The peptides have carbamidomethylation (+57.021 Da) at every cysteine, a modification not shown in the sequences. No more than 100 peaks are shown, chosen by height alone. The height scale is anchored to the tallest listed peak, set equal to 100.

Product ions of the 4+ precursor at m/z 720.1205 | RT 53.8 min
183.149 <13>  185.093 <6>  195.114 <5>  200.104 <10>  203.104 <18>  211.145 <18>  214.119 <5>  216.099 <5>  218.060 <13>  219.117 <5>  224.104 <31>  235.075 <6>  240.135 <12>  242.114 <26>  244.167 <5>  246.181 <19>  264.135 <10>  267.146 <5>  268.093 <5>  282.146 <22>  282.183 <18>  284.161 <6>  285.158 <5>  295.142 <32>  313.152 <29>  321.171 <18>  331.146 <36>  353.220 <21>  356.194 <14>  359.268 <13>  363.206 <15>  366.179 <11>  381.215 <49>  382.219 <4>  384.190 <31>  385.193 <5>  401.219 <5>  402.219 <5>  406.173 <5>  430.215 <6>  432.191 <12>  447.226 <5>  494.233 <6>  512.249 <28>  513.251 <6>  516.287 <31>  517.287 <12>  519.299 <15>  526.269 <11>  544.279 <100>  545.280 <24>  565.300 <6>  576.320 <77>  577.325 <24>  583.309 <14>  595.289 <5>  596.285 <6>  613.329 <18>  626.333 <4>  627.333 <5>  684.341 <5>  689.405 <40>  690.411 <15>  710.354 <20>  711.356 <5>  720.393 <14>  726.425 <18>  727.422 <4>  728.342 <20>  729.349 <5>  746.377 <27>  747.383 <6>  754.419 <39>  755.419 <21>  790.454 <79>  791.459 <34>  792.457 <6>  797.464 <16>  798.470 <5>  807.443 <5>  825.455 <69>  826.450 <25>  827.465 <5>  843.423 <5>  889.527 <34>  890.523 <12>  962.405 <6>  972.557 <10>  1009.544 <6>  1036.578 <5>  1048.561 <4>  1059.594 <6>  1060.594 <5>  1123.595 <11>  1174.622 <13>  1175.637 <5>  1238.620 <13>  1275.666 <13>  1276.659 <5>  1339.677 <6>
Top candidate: TTPPSVYPLAPGSAAQTNSM[Oxidation]VTLGCLVK with an M+1 precursor
Confidence: 90%
Modifications: oxidation on M20
Chemical formula: C125H206N32O41S2
Theoretical neutral mass: 2875.4460 Da
Matched intensity: 58%
Bond coverage: 13 of 27
Observed mass: 2876.453 Da (M+1 peak)
Fragment annotation:
185.093  b2-H2O
203.104  b2
216.099  int(GSA)
224.104  int(PGS-H2O)
242.114  int(PGS)
246.181  y2
282.146  b3-H2O
282.183  int(PLA)
284.161  int(PSV)
313.152  int(APGS)
331.146  int(LGC)
359.268  y3
381.215  int(PPSV)
382.219  int(PPSV)+i
384.190  int(PGSAA)
385.193  int(PGSAA)+i
430.215  int(GCLV)
432.191  int(TLGC)
447.226  int(PSVY)
512.249  int(PGSAAQ)
513.251  int(PGSAAQ)+i
519.299  y4
544.279  int(PPSVY)
545.280  int(PPSVY)+i
565.300  b6-H2O
576.320  y5
577.325  y5+i
583.309  b6
689.405  y6
690.411  y6+i
746.377  b7
747.383  b7+i
790.454  y7
791.459  y7+i
792.457  y7+2i
843.423  b8
889.527  y8
890.523  y8+i
972.557  y9-CH4SO
1009.544  b10-H2O
1059.594  y10-CH4SO
1060.594  y10-CH4SO+i
1123.595  y10
1339.677  b14

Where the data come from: Taxon: Homo sapiens. The sample: strain: HUDEP-2. enzyme=trypsin. Instrument used: Q Exactive. Fragmentation used: HCD.